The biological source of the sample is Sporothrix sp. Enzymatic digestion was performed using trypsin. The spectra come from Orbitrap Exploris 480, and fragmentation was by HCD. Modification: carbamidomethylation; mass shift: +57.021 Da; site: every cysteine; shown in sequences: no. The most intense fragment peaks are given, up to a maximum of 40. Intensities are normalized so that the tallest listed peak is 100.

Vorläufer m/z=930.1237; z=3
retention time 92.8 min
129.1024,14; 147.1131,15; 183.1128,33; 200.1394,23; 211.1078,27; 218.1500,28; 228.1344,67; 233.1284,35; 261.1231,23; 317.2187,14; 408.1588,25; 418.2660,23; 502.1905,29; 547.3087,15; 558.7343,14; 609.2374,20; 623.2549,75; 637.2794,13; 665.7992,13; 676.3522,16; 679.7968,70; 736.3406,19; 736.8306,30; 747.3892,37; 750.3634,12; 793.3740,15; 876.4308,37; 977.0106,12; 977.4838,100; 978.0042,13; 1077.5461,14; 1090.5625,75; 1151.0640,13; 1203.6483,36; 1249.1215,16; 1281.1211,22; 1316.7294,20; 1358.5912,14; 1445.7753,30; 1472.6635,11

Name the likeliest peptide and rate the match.
INPYM(ox)SNPCHIELILTEAEETVAK
Reliability: 0.99

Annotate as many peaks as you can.
977.4838 = y9, 1090.5625 = y10, 228.1344 = b2, 876.4308 = y8, 747.3892 = y7, 1203.6483 = y11, 233.1284 = internal PY-CO, 1445.7753 = y13, 218.1500 = y2, 211.1078 = b2-NH3, 408.1588 = internal PYM(ox), 418.2660 = y4, 200.1394 = a2, 261.1231 = internal PY, 1281.1211 = y22^2, 609.2374 = internal PYM(ox)SN, 1316.7294 = y12, 676.3522 = y6, 1249.1215 = y22-CH4SO^2, 547.3087 = y5, 147.1131 = y1, 129.1024 = y1-H2O, 317.2187 = y3, 1077.5461 = y19^2, 637.2794 = internal PCHIE, 1151.0640 = y20^2, 750.3634 = internal PCHIEL, 977.0106 = y17^2

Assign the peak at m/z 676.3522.
Peak at m/z 676.3522, assigned y6: the last 6 residues (EETVAK), charge 1+.

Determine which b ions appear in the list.
b2.

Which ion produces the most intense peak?
At m/z 977.4838 the ion is y9, which denotes the last 9 residues (TEAEETVAK), charge 1+.